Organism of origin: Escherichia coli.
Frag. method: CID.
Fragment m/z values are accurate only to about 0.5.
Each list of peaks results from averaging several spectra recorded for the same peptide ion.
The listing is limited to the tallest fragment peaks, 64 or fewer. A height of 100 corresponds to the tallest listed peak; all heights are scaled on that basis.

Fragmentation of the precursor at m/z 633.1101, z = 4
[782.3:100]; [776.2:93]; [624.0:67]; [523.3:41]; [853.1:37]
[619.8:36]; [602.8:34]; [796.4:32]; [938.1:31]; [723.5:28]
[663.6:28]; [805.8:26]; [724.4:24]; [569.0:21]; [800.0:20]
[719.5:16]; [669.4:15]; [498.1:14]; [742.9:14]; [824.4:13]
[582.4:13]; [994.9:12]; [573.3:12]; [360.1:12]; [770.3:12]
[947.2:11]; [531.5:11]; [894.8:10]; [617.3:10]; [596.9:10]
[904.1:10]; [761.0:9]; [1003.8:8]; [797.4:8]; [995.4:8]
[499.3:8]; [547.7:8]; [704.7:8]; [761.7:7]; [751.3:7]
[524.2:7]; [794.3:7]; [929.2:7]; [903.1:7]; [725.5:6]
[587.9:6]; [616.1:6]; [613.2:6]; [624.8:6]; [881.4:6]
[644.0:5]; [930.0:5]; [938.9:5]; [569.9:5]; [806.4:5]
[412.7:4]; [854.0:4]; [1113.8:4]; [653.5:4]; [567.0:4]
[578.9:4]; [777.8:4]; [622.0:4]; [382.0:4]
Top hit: IAGINIPDHK[Acetyl]HAVIALTSIYGVGK (toss-up); or [Acetyl]-IAGINIPDHKHAVIALTSIYGVGK (toss-up)
The fragments leave the site open.
From protein: Small ribosomal subunit protein uS13 (rpsM, P0A7S9) | Location: 4-27
Peak assignments, assuming the first: {"y4": 360.1, "y8^2": 412.7, "y5": 523.3, "y5+i": 524.2, "b6": 582.4, "b11^2": 619.8, "y7": 723.5, "b14^2": 761.7, "b22^3": 776.2, "b8": 794.3, "y15^2": 800.0, "y8": 824.4, "b17^2": 904.1}